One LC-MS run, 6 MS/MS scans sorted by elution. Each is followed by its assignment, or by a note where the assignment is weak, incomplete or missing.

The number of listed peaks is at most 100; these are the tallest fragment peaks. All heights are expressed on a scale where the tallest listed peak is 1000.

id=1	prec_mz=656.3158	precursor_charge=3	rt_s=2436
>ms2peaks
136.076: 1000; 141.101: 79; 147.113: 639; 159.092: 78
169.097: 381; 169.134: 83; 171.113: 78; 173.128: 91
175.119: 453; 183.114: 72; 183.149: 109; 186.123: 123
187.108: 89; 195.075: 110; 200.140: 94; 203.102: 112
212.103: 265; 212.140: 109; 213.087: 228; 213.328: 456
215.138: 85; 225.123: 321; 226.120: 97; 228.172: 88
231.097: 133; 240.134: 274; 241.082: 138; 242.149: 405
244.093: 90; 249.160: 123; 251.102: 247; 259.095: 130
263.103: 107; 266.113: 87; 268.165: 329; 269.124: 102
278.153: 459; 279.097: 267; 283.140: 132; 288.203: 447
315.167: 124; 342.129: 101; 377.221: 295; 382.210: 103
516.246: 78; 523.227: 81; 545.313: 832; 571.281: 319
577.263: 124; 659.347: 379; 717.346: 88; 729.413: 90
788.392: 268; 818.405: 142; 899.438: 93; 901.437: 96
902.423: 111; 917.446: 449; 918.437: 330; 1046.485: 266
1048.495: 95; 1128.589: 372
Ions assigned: 147.11 -> y1, 225.12 -> b2-17, 242.15 -> b2, 268.17 -> int PAV, 278.15 -> y2, 283.14 -> int NPA, 315.17 -> int KGE, 377.22 -> y3, 382.21 -> int NPAV, 516.25 -> b9-17^2, 545.31 -> y5, 659.35 -> y6, 788.39 -> y7, 818.41 -> b7, 899.44 -> y8-18, 901.44 -> b8-18, 902.42 -> b8-17, 917.45 -> y8, 1046.49 -> y9, 1048.50 -> b9
Likeliest peptide: LQKGEFDTEEENPAVMK as its M+2 isotope
Chance of being right: 0.99
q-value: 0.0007; Measured neutral mass: 1965.926 Da (M+2 peak); Order not shown by the fragments: L1-Q2, K3-D7, P13-A14

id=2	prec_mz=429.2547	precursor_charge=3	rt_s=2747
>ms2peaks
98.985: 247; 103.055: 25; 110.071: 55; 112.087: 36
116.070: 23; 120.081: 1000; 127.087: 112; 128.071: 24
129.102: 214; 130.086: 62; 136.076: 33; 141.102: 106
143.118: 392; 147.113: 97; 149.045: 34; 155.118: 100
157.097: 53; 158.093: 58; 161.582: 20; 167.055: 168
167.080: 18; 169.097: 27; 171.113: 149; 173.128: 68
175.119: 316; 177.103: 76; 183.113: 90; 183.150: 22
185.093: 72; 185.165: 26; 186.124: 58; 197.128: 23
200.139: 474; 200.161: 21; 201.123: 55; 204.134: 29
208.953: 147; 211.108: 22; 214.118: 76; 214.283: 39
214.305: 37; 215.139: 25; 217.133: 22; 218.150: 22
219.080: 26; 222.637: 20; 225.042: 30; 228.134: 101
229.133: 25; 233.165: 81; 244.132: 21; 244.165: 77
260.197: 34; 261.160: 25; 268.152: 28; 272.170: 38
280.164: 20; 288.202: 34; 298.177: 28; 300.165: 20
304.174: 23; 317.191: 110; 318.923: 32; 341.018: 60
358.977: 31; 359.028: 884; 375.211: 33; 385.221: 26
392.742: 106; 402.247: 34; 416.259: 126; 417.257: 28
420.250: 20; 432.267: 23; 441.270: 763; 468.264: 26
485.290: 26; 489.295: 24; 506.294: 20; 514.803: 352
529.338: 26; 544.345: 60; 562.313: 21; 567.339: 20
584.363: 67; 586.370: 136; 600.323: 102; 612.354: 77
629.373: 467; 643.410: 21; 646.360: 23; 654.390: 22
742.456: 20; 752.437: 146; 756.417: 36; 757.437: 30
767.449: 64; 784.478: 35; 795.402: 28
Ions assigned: 112.09 -> imm R-17, 120.08 -> imm F, 158.09 -> y1-17, 175.12 -> y1, 229.13 -> y2-17, 300.17 -> y3-17, 304.17 -> b2, 317.19 -> y3, 375.21 -> b3, 416.26 -> y4, 529.34 -> y5, 586.37 -> y6, 600.32 -> b5, 756.42 -> b7
Likeliest peptide: FRAPQVGLVAAR as its M+1 isotope
Chance of being right: 0.85
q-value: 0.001; Measured neutral mass: 1284.742 Da (M+1 peak); Order not shown by the fragments: F1-R2, P4-Q5

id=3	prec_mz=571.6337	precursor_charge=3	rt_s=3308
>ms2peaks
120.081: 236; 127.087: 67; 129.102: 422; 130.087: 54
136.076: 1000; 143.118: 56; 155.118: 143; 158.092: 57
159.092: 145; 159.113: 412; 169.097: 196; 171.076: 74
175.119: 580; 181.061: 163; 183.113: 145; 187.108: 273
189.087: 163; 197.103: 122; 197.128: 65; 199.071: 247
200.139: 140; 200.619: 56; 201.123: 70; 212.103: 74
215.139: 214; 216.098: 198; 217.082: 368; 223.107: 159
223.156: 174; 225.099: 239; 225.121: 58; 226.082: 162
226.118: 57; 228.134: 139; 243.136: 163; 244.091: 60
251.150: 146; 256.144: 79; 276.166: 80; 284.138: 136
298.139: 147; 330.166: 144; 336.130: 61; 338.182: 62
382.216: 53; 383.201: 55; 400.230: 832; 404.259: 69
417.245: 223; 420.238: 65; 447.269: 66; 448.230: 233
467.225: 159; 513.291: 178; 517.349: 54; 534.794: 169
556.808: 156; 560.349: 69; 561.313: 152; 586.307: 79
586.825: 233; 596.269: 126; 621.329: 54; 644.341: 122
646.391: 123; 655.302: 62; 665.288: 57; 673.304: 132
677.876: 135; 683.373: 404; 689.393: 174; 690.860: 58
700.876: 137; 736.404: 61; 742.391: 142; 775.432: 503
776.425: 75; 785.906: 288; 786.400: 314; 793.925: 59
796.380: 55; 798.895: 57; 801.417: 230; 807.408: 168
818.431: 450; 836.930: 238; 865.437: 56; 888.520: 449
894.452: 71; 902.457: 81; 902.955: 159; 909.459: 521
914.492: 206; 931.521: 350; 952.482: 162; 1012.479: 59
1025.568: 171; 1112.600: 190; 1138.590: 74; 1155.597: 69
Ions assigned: none
Likeliest peptide: no confident match
Measured neutral mass: 1711.879 Da

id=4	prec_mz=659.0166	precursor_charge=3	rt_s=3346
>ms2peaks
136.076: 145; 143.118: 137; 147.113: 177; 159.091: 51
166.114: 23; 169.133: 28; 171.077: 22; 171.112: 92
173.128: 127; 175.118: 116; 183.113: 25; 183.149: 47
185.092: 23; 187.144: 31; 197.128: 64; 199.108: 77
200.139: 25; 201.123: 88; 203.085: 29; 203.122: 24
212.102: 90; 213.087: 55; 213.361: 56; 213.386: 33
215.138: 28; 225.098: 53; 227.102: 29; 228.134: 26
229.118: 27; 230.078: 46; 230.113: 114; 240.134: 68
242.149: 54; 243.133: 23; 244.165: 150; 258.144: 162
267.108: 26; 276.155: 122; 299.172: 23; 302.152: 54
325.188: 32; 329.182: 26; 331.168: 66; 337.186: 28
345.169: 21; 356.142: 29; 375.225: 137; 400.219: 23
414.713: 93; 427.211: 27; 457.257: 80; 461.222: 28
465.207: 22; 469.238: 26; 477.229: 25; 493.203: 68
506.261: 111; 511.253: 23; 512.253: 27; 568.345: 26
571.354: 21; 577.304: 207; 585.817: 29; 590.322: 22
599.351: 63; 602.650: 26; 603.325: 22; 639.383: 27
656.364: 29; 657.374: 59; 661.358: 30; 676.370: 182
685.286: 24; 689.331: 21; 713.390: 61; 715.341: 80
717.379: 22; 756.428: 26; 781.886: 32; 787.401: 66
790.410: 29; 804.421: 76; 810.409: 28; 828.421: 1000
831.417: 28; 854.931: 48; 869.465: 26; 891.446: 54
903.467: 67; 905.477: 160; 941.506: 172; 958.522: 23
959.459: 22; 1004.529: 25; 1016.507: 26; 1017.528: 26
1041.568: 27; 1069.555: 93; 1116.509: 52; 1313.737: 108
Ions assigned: 143.12 -> int LG-28, 147.11 -> y1, 171.11 -> int LG, 173.13 -> a2, 183.11 -> b2-18, 200.14 -> int QV-28, 201.12 -> b2, 203.09 -> int AM, 212.10 -> int QT-18, 215.14 -> int EL-28, 228.13 -> int QV, 229.12 -> int DL, 230.08 -> int GGD, 230.11 -> int QT, 242.15 -> int LQ, 243.13 -> int EL, 258.14 -> y2-18, 276.16 -> y2, 299.17 -> int QVA, 302.15 -> int VAM, 329.18 -> int TQV, 375.23 -> y3, 400.22 -> int TQVA, 414.71 -> b8^2, 469.24 -> b4-17, 506.26 -> y4, 571.35 -> a5, 577.30 -> y5, 585.82 -> b11^2, 599.35 -> b5, 656.36 -> b6, 676.37 -> y6, 713.39 -> b7, 787.40 -> y7-17, 804.42 -> y7, 810.41 -> b8-18, 828.42 -> b8, 905.48 -> y8, 941.51 -> b9, 1016.51 -> y9-17, 1041.57 -> a10, 1069.56 -> b10
Likeliest peptide: LSRELGGDLQTQVAMVEK as its M+1 isotope
Chance of being right: 0.99
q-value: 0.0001; Measured neutral mass: 1974.028 Da (M+1 peak); Order not shown by the fragments: L1-S2, R3-L5

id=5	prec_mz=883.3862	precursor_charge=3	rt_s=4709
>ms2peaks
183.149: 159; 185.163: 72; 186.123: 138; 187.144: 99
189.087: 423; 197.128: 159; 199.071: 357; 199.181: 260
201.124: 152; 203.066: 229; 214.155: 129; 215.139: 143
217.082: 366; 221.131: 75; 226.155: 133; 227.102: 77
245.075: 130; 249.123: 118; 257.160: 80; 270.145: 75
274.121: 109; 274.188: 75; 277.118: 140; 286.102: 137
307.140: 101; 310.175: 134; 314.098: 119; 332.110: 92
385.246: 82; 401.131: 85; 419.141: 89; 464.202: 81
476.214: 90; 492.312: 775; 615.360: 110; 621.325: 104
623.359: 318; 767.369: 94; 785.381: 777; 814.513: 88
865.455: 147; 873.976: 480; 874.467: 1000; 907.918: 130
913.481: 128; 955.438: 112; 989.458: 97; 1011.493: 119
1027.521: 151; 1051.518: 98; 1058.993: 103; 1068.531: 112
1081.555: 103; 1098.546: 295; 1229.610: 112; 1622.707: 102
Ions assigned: 189.09 -> a2, 199.07 -> b2-18, 217.08 -> b2, 249.12 -> y4-17^2, 286.10 -> b3-18, 310.18 -> y2, 314.10 -> int SDE-18, 332.11 -> int SDE, 401.13 -> b4-18, 419.14 -> b4, 476.21 -> int PSSGF, 767.37 -> y7-18, 785.38 -> y7, 913.48 -> y8, 1027.52 -> y9, 1098.55 -> y10, 1229.61 -> y11, 1622.71 -> y14
Likeliest peptide: DTSDESLFEMDFMANKPSSGFYK as its M+2 isotope
Chance of being right: 0.90
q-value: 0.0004; Measured neutral mass: 2647.137 Da (M+2 peak); Order not shown by the fragments: D1-T2, S3-D4, E5-E9, M10-F12, P17-F21, Y22-K23

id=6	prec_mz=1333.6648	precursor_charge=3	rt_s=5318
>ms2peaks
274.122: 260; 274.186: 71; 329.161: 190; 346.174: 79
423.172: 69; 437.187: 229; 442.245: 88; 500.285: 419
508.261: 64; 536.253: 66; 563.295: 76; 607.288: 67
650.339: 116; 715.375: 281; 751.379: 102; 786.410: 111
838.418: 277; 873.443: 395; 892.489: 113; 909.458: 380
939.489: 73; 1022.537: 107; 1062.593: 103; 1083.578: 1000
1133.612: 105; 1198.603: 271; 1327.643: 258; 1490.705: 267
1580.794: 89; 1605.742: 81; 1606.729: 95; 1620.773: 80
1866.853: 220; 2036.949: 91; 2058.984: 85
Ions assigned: 274.19 -> y2, 329.16 -> b3, 442.25 -> b4, 500.29 -> y4, 715.38 -> y6, 786.41 -> y7, 873.44 -> y8, 1083.58 -> y10, 1198.60 -> y11, 1327.64 -> y12, 1490.71 -> y13, 1605.74 -> y14, 1866.85 -> y16, 2036.95 -> y18
Likeliest peptide: AAWIQQQLAVADKYFLDGINFDYEDPISASQPEVR as its M+1 isotope
Chance of being right: 0.90
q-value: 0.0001; Measured neutral mass: 3997.973 Da (M+1 peak); Order not shown by the fragments: A1-W3, Q5-D17, G18-I19, N20-F21, P26-I27, S30-Q31, P32-E33, V34-R35

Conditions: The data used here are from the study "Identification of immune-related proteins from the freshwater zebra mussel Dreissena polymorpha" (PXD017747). Species: Dreissena polymorpha. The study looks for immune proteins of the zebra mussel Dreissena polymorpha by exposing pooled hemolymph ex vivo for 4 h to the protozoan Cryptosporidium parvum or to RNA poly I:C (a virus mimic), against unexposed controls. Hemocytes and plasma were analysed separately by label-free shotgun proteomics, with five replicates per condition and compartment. Hemolymph centrifuged into hemocytes (Tri-reagent extraction) and plasma (acetone precipitation); short SDS-PAGE migration, single band, trypsin digestion; nanoLC C18 90 min gradient, Q Exactive HF data-dependent Top20, spectral counting. Peptides were produced with trypsin as the protease. The instrument in this experiment was Q Exactive HF.